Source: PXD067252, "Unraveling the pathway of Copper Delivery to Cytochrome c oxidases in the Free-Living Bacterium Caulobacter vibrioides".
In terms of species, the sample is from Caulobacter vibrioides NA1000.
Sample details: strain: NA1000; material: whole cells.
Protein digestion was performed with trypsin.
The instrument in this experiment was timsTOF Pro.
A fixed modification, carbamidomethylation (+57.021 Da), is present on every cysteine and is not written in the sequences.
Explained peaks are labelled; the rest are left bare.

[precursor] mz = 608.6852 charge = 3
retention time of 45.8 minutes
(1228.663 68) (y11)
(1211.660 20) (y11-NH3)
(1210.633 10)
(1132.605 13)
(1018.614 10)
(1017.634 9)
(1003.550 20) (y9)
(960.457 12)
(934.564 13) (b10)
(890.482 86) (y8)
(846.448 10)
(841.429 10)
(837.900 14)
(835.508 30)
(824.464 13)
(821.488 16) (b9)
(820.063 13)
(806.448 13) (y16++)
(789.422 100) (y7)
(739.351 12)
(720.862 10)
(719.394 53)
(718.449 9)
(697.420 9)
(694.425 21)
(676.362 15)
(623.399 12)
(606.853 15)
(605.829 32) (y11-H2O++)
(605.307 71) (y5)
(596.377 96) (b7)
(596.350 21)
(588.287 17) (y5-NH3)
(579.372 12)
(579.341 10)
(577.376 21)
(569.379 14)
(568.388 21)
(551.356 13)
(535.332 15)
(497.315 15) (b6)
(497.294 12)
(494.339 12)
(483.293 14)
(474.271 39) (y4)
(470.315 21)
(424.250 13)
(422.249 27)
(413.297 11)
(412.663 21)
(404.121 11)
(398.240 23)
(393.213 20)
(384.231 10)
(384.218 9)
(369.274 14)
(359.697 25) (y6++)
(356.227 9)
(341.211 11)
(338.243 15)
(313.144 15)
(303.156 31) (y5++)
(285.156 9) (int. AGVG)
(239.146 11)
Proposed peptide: IVAGVGVPQLTAIMEAVR - confident
Mods: none
Formula: C81H142N22O23S
Bond coverage: 9 of 17
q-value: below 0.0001
Protein's organism: Caulobacter vibrioides